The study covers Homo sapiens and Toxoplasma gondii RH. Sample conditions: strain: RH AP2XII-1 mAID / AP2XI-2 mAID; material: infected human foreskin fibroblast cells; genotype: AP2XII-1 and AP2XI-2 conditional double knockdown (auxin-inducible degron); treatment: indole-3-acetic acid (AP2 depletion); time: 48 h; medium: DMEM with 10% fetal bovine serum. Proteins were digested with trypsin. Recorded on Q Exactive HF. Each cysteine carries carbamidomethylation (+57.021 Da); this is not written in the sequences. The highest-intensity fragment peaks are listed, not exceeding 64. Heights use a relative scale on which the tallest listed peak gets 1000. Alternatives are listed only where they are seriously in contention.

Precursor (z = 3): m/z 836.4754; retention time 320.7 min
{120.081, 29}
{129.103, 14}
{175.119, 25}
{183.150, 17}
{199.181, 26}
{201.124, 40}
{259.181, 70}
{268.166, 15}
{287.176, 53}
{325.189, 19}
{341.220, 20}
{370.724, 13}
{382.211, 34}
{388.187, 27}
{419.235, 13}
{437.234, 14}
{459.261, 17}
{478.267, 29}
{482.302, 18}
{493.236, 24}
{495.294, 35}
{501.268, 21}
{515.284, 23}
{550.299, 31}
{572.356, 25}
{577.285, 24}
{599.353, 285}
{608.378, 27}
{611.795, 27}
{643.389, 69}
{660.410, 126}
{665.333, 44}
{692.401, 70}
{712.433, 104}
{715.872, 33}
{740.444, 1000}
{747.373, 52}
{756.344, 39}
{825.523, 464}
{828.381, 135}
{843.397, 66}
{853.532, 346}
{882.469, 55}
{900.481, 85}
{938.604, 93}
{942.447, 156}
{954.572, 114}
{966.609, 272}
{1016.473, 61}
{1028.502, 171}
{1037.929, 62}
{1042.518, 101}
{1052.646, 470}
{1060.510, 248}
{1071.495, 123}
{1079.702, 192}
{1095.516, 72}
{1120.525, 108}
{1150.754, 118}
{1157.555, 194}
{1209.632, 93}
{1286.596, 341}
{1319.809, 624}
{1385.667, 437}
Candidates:
#1 KSVAEVNATCPSLALLLPALGNLR [0.99]
Monoisotopic mass: 2506.3941 Da
Precursor error: +4.1 ppm
Share of listed intensity explained: 36%
Backbone bonds with an ion: 13 of 23
Ion assignments: y1 = 175.119 | y4 = 459.261 | y5 = 572.356 | y6 = 643.389 | y7 = 740.444 | y7++ = 370.724 | y8 = 853.532 | y9 = 966.609 | y10 = 1079.702 | y11 = 1150.754 | b5 = 515.284 | b9 = 900.481 | b10 = 1060.510 | b11 = 1157.555 | b9-H2O = 882.469 | b10-H2O = 1042.518 | PSLAL internal = 482.302